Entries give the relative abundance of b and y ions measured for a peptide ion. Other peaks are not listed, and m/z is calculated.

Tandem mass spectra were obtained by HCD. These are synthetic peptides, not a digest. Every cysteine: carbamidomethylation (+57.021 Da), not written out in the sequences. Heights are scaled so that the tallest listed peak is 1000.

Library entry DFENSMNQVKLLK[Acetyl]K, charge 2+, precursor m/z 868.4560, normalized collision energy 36
moz 147.113, rel 260, ann y1
moz 263.103, rel 670, ann b2
moz 317.218, rel 1000, ann y2
moz 392.145, rel 250, ann b3
moz 430.302, rel 390, ann y3
moz 506.188, rel 90, ann b4
moz 543.386, rel 430, ann y4
moz 572.350, rel 20, ann y9(2+)
moz 593.220, rel 190, ann b5
moz 671.481, rel 470, ann y5
moz 770.550, rel 210, ann y6
moz 838.304, rel 30, ann b7
moz 898.608, rel 100, ann y7
moz 966.362, rel 40, ann b8
moz 1012.651, rel 240, ann y8
moz 1065.431, rel 30, ann b9
moz 1143.692, rel 130, ann y9
moz 1230.724, rel 140, ann y10
moz 1306.610, rel 70, ann b11
moz 1344.767, rel 70, ann y11

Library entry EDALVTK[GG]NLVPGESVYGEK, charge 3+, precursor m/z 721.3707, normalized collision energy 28
moz 147.113, rel 10, ann y1
moz 245.077, rel 50, ann b2
moz 316.114, rel 110, ann b3
moz 333.177, rel 10, ann y3
moz 429.198, rel 70, ann b4
moz 483.232, rel 380, ann y9(2+)
moz 496.240, rel 60, ann y4
moz 528.266, rel 60, ann b5
moz 532.767, rel 10, ann y10(2+)
moz 549.793, rel 20, ann b9(2+)
moz 629.314, rel 20, ann b6
moz 682.341, rel 40, ann y6
moz 811.383, rel 30, ann y7
moz 817.923, rel 10, ann y14(2+)
moz 867.457, rel 10, ann y15(2+)
moz 868.405, rel 90, ann y8
moz 871.452, rel 10, ann b7
moz 965.457, rel 1000, ann y9
moz 985.495, rel 30, ann b8
moz 1064.526, rel 50, ann y10
moz 1098.579, rel 60, ann b9
moz 1291.653, rel 10, ann y12

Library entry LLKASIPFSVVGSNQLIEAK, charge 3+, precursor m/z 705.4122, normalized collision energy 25
moz 147.113, rel 60, ann y1
moz 218.150, rel 110, ann y2
moz 227.175, rel 30, ann b2
moz 347.193, rel 210, ann y3
moz 355.270, rel 20, ann b3
moz 362.242, rel 60, ann b7(2+)
moz 408.235, rel 10, ann y7(2+)
moz 435.776, rel 30, ann b8(2+)
moz 451.751, rel 20, ann y8(2+)
moz 460.277, rel 110, ann y4
moz 479.292, rel 110, ann b9(2+)
moz 480.261, rel 30, ann y9(2+)
moz 513.340, rel 40, ann b5
moz 528.826, rel 90, ann b10(2+)
moz 529.796, rel 170, ann y10(2+)
moz 573.361, rel 50, ann y5
moz 578.360, rel 40, ann b11(2+)
moz 579.330, rel 40, ann y11(2+)
moz 606.871, rel 10, ann b12(2+)
moz 626.424, rel 210, ann b6
moz 701.419, rel 50, ann y6
moz 744.906, rel 40, ann y14(2+)
moz 771.438, rel 20, ann b15(2+)
moz 815.462, rel 90, ann y7
moz 827.980, rel 20, ann b16(2+)
moz 870.545, rel 60, ann b8
moz 902.494, rel 220, ann y8
moz 957.577, rel 160, ann b9
moz 959.516, rel 1000, ann y9
moz 1056.645, rel 240, ann b10
moz 1058.584, rel 340, ann y10
moz 1155.714, rel 20, ann b11
moz 1157.652, rel 30, ann y11
moz 1244.684, rel 30, ann y12

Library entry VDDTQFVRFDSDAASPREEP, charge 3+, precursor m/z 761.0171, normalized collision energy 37
moz 116.071, rel 380, ann y1
moz 215.103, rel 590, ann b2
moz 314.158, rel 20, ann y5(2+)
moz 330.130, rel 300, ann b3
moz 431.177, rel 150, ann b4
moz 530.257, rel 120, ann y4
moz 559.236, rel 40, ann b5
moz 627.310, rel 590, ann y5
moz 706.304, rel 50, ann b6
moz 714.342, rel 670, ann y6
moz 738.839, rel 370, ann y13(2+)
moz 785.379, rel 630, ann y7
moz 788.374, rel 400, ann y14(2+)
moz 856.416, rel 1000, ann y8
moz 861.908, rel 720, ann y15(2+)
moz 925.937, rel 450, ann y16(2+)
moz 954.448, rel 60, ann b17(2+)
moz 971.443, rel 180, ann y9
moz 976.461, rel 720, ann y17(2+)
moz 1033.974, rel 610, ann y18(2+)
moz 1058.475, rel 470, ann y10
moz 1083.490, rel 90, ann b19(2+)
moz 1091.488, rel 590, ann y19(2+)
moz 1173.502, rel 130, ann y11
moz 1223.569, rel 90, ann b10
moz 1320.570, rel 130, ann y12
moz 1425.628, rel 80, ann b12

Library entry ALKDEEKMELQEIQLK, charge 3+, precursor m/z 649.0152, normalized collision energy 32
moz 147.113, rel 385, ann y1
moz 185.128, rel 261, ann b2
moz 260.197, rel 354, ann y2
moz 313.223, rel 31, ann b3
moz 388.255, rel 292, ann y3
moz 428.250, rel 169, ann b4
moz 436.266, rel 31, ann y7(2+)
moz 473.239, rel 77, ann b8(2+)
moz 501.340, rel 308, ann y4
moz 537.760, rel 138, ann b9(2+)
moz 557.293, rel 123, ann b5
moz 594.302, rel 92, ann b10(2+)
moz 630.382, rel 523, ann y5
moz 658.332, rel 123, ann b11(2+)
moz 686.336, rel 231, ann b6
moz 694.876, rel 108, ann y11(2+)
moz 722.853, rel 215, ann b12(2+)
moz 758.441, rel 584, ann y6
moz 779.395, rel 92, ann b13(2+)
moz 814.430, rel 169, ann b7
moz 816.911, rel 969, ann y13(2+)
moz 843.424, rel 62, ann b14(2+)
moz 871.525, rel 508, ann y7
moz 880.959, rel 1000, ann y14(2+)
moz 945.471, rel 46, ann b8
moz 1000.567, rel 415, ann y8
moz 1074.514, rel 92, ann b9
moz 1131.608, rel 338, ann y9
moz 1259.703, rel 46, ann y10
moz 1388.745, rel 31, ann y11

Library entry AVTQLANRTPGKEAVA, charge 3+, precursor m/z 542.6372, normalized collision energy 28
moz 171.113, rel 270, ann b2
moz 189.123, rel 30, ann y2
moz 272.160, rel 60, ann b3
moz 400.219, rel 30, ann b4
moz 478.270, rel 30, ann b9(2+)
moz 557.304, rel 140, ann y11(2+)
moz 584.340, rel 20, ann b6
moz 613.846, rel 280, ann y12(2+)
moz 619.354, rel 20, ann b12(2+)
moz 677.875, rel 180, ann y13(2+)
moz 683.875, rel 180, ann b13(2+)
moz 698.383, rel 10, ann b7
moz 719.394, rel 70, ann b14(2+)
moz 728.399, rel 1000, ann y14(2+)
moz 768.928, rel 30, ann b15(2+)
moz 777.934, rel 30, ann y15(2+)

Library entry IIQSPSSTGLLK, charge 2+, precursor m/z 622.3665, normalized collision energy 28
moz 147.113, rel 90, ann y1
moz 227.175, rel 300, ann b2
moz 260.197, rel 50, ann y2
moz 355.234, rel 220, ann b3
moz 401.737, rel 230, ann y8(2+)
moz 430.302, rel 50, ann y4
moz 442.266, rel 90, ann b4
moz 445.253, rel 20, ann y9(2+)
moz 509.282, rel 80, ann y10(2+)
moz 531.350, rel 50, ann y5
moz 565.824, rel 40, ann y11(2+)
moz 618.382, rel 90, ann y6
moz 705.414, rel 80, ann y7
moz 802.467, rel 1000, ann y8
moz 889.499, rel 890, ann y9
moz 1017.557, rel 560, ann y10
moz 1130.642, rel 30, ann y11

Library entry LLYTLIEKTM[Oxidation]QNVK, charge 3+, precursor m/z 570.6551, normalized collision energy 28
moz 147.113, rel 170, ann y1
moz 227.175, rel 426, ann b2
moz 246.181, rel 43, ann y2
moz 390.239, rel 53, ann b3
moz 432.734, rel 43, ann y7(2+)
moz 491.286, rel 43, ann b4
moz 497.255, rel 43, ann y8(2+)
moz 553.797, rel 160, ann y9(2+)
moz 610.339, rel 266, ann y10(2+)
moz 660.863, rel 351, ann y11(2+)
moz 736.366, rel 64, ann y6
moz 742.395, rel 1000, ann y12(2+)
moz 782.426, rel 32, ann b13(2+)
moz 798.937, rel 234, ann y13(2+)
moz 864.461, rel 64, ann y7
moz 993.503, rel 85, ann y8
moz 1106.587, rel 21, ann y9